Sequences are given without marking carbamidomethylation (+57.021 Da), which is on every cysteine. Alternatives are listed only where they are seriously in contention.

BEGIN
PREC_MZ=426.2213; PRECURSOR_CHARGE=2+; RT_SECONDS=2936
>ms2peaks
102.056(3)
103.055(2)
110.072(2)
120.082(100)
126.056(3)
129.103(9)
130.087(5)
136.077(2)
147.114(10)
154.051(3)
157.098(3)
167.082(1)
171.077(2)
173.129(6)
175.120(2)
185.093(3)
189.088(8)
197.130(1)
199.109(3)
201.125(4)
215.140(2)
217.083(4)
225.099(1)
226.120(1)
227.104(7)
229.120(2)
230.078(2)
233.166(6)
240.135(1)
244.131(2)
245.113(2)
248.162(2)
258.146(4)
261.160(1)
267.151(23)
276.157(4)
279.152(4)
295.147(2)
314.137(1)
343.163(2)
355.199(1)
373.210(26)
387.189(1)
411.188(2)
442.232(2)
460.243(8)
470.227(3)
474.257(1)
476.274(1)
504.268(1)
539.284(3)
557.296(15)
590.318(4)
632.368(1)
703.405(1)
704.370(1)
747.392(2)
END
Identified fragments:
y1 +K	147.114
y2 +E	276.157
y3 +P	373.210
y4 +S	460.243
y5 +P	557.296
y5²⁺	279.152
y6 +F	704.370
b2 +FF	295.147
y1-H2O	129.103
y1-NH3	130.087
y2-H2O	258.146
y3-H2O	355.199
y4-H2O	442.232
y5-H2O	539.284
a2	267.151
internal PS-CO	157.098
internal PS-H2O	167.082
internal PS	185.093
internal PE-CO	199.109
internal PE	227.104
internal SPE	314.137
internal PSPE	411.188
E immonium	102.056
F immonium	120.082
Assignment: FFPSPEK
Estimated confidence: 0.99
Share of listed intensity explained: 75%; Bond coverage: 6 of 6; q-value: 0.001; From protein: 2-oxoglutarate dehydrogenase, mitochondrial (KGD1, A0A1D8PJ26); Residues: 789-795; Residues whose order the peaks leave open: none

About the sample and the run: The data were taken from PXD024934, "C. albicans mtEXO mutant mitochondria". Sample from Candida albicans. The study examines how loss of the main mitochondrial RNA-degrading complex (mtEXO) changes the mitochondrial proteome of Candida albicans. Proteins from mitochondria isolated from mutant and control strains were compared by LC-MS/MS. Peptides were produced with trypsin as the protease. Spectra were recorded on LTQ Orbitrap Elite using HCD fragmentation.